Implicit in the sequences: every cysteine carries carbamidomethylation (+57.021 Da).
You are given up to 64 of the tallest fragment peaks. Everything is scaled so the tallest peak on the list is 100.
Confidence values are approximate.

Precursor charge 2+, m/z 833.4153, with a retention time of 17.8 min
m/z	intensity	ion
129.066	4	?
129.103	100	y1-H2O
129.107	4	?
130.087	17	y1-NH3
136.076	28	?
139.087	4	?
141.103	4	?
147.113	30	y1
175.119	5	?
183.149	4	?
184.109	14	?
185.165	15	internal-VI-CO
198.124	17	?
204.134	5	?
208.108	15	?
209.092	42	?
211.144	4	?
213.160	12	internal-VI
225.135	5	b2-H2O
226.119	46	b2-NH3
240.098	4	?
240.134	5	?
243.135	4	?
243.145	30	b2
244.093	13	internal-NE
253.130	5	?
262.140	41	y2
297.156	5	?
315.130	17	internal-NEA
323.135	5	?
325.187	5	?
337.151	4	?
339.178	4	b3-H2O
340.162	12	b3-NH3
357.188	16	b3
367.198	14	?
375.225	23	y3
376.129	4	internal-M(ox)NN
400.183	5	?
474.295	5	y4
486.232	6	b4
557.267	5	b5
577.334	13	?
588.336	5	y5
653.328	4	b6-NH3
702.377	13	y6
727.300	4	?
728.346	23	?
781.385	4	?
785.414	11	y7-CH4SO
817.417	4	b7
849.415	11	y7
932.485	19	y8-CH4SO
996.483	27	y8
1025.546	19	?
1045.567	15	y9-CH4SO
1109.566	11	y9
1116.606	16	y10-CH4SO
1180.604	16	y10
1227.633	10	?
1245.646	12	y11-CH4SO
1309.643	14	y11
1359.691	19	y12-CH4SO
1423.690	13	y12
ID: NKNEALFM(ox)NNVIDK, 0.99
Modifications: oxidation on M8
Elemental formula: C71H116N20O24S
Theoretical neutral mass: 1664.8192 Da
Precursor error: -1.9 ppm
Explained intensity: 69%
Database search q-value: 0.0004
From protein: 60S ribosomal protein L6, putative (PF3D7_1338200, A0A5K1K8V8)
Position in protein: 152-165
Organism: Plasmodium falciparum
Observed mass: 1664.816 Da

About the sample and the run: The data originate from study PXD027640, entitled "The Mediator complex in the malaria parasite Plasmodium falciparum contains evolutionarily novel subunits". The sample was obtained from Plasmodium falciparum 3D7. Conditions of this sample: strain: 3D7; genotype: PfMed31 HA-tagged; treatment: bait: PfMed31-HA. The digest was prepared with trypsin. Spectra were acquired on Q Exactive.